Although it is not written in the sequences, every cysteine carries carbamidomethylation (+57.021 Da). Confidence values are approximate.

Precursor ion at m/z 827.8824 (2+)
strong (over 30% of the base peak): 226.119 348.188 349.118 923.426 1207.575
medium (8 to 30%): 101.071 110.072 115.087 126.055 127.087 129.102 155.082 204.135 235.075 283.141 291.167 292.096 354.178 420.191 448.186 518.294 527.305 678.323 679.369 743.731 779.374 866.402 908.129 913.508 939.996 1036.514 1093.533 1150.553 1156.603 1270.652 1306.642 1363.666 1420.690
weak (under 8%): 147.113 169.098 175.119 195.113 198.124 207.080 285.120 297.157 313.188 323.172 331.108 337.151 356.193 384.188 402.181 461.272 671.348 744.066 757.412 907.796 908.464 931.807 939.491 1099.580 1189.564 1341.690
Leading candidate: M(ox)SGGVGGGLGSTCGLGSGK, near certain, 99%
Modifications: oxidation on M1
Formula: C64H111N21O26S2
Calculated mass: 1653.7451 Da
Bond coverage: 17 of 18
Neutral mass: 1653.750 Da
Matched peaks:
- 129.102: y1-H2O
- 147.113: y1
- 204.135: y2
- 207.080: a2
- 235.075: b2
- 285.120: b4-CH4SO
- 291.167: y3
- 292.096: b3
- 331.108: b4-H2O
- 348.188: y4
- 349.118: b4
- 384.188: b5-CH4SO
- 420.191: a5
- 448.186: b5
- 461.272: y5
- 518.294: y6
- 678.323: y7
- 779.374: y8
- 866.402: y9
- 923.426: y10
- 1036.514: y11
- 1093.533: y12
- 1150.553: y13
- 1189.564: y14-H2O
- 1207.575: y14
- 1306.642: y15
- 1363.666: y16
- 1420.690: y17

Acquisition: Species: Homo sapiens. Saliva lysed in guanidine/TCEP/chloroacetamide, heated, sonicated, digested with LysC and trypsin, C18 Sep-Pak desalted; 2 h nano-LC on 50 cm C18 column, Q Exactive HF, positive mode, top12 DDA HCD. Sample details: material: stimulated saliva; extract: LysC and trypsin digest; method: nano-LC C18 reversed phase, Q Exactive HF, top12 DDA HCD. The data were collected using HCD fragmentation.